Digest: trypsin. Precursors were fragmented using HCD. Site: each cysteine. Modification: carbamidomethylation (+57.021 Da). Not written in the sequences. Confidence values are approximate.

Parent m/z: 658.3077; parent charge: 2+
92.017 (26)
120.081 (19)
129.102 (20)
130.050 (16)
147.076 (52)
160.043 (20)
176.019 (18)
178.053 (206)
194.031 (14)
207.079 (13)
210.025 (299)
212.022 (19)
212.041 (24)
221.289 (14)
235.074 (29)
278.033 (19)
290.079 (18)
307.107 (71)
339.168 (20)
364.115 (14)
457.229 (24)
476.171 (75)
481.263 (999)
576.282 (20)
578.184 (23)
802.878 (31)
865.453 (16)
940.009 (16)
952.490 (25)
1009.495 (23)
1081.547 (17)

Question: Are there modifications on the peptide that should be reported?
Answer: Yes, namely oxidation on M1.

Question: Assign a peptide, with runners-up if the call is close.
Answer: M[Oxidation]SESGFKLLCQ - almost certain

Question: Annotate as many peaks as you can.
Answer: y1+ (147.076); y2+ (307.107); y7+ (865.453); y8+ (952.490); y9+ (1081.547); b2+ (235.074); b3+ (364.115); b9+ (1009.495); y1-NH3+ (130.050); y2-NH3+ (290.079); y10-NH3++ (576.282); a2+ (207.079); imm F (120.081)

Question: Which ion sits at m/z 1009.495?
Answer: At m/z 1009.495 the ion is b9+, which denotes the first 9 residues (MSESGFKLL), charge 1+.

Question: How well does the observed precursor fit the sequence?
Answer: That is an error of +4.6 ppm, since the calculated m/z is 658.3047.

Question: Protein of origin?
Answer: Fibronectin (FN1, P02751), residues 2315 to 2325.